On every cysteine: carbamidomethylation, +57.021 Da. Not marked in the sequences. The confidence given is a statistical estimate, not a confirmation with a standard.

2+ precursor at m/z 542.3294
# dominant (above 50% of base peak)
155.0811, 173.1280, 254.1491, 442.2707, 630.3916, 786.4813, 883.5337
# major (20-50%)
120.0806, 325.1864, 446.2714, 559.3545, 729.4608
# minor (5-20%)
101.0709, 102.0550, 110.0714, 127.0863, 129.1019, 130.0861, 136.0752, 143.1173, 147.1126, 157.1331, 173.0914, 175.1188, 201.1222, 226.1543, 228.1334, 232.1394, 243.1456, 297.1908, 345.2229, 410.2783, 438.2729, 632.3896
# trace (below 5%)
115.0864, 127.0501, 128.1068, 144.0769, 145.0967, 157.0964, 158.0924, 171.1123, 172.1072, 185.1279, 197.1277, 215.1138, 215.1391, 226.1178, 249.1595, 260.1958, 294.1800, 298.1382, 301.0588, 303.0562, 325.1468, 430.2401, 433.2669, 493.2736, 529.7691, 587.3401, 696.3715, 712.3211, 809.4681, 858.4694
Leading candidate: SLPGVALTLGR
ID confidence: 99%
Molecular formula: C48H86N14O14
Monoisotopic mass: 1082.6448 Da
Error: -0.5 ppm
Share of listed intensity explained: 80%
Cleavages seen: 9 of 10
Protein match: Serine/threonine-protein phosphatase 4 regulatory subunit 1 (PPP4R1, Q8TF05)
Precursor neutral mass: 1082.644 Da
Assigned peaks: 630.3916 (y6); 155.0811 (internal PG); 173.1280 (a2); 786.4813 (y8); 442.2707 (y9^2); 883.5337 (y9); 254.1491 (internal PGV); 559.3545 (y5); 446.2714 (y4); 729.4608 (y7); 325.1864 (internal PGVA); 175.1188 (y1); 129.1019 (internal GV-CO); 127.0863 (internal PG-CO); 201.1222 (b2); 345.2229 (y3); 143.1173 (internal VA-CO); 232.1394 (y2); 438.2729 (internal PGVAL); 228.1334 (internal GVA); 157.1331 (internal AL-CO); 185.1279 (internal AL); 197.1277 (internal LT-H2O); 171.1123 (internal VA); 433.2669 (y9-H2O^2); 158.0924 (y1-NH3); 157.0964 (internal GV); 215.1391 (internal LT); 215.1138 (y2-NH3)

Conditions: Organism of origin: Homo sapiens. Conditions of this sample: run type: fraction series; strain: HCCLM3; material: cells; health: hepatocellular carcinoma; method: Q Exactive, data-dependent LC-MS/MS. Which fragmentation method? HCD.